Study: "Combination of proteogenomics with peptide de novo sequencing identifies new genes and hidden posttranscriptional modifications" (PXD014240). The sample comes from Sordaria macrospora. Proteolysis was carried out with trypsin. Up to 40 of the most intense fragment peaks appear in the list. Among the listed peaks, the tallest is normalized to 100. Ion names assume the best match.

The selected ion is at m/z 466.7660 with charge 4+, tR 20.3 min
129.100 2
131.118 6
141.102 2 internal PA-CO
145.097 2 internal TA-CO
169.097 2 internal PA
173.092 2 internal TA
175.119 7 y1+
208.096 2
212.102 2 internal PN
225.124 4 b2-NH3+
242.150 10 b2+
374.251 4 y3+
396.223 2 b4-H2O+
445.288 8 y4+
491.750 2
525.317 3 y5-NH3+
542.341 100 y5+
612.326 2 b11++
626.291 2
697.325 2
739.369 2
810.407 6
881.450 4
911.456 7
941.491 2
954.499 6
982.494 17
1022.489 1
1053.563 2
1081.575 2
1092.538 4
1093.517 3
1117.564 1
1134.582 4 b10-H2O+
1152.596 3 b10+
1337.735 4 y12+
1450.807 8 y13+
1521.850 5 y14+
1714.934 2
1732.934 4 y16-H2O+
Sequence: IQTALEREPNAVPAAKR (0.99)
Chemical formula: C80H138N26O25 | Precursor mass error: +1.2 ppm | Share of listed intensity explained: 70% | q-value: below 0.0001 | Observed mass: 1863.035 Da